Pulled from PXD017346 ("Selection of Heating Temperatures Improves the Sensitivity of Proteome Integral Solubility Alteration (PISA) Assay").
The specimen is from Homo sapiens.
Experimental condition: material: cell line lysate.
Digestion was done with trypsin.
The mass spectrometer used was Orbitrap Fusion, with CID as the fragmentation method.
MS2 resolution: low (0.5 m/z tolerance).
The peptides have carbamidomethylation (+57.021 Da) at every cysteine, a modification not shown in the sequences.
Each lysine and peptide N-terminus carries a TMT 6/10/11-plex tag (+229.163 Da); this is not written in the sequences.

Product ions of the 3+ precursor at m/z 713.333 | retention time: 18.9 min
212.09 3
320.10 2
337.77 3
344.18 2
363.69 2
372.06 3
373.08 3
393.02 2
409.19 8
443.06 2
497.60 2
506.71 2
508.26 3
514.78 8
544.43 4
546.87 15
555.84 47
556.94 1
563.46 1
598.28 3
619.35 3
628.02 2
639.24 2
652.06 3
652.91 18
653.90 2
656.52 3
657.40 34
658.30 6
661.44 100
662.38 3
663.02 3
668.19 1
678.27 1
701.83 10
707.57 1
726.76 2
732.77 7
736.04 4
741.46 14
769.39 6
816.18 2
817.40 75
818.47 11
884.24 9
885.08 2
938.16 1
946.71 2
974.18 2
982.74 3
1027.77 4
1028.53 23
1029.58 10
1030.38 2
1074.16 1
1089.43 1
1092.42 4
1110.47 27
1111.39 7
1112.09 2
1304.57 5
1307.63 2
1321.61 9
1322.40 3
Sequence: NVTICPNPEDTCDFAR (confidence 0.99)
Modified residues: only the fixed ones; Chemical formula: C86[13C]4H141N24[15N]O31S2; Theoretical neutral mass: 2136.9771 Da; Share of listed intensity explained: 78%; Bond coverage: 9 of 15; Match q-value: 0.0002; Protein: Mitotic checkpoint serine/threonine-protein kinase BUB1 beta (BUB1B, O60566); Location: 598-613; Protein's organism: Homo sapiens; Stretches of unproven order: N1-T3, P6-N7, P8-E9, D13-A15
Marked peaks:
- y11++, 661.44
- b5, 817.40
- y9++, 555.84
- b4, 657.40
- y9, 1110.47
- b7, 1028.53
- y9-H2O++, 546.87
- y12++, 741.46
- b5 isotope, 818.47
- b7 isotope, 1029.58
- y7, 884.24
- y11, 1321.61
- b7++, 514.78
- y9 isotope, 1111.39
- y6, 769.39
- b4 isotope, 658.30
- y11-NH3, 1304.57
- b3, 544.43
- y9-H2O, 1092.42
- b11++, 736.04
- y4, 508.26
- b15++, 982.74
- b9++, 628.02
- y7 isotope, 885.08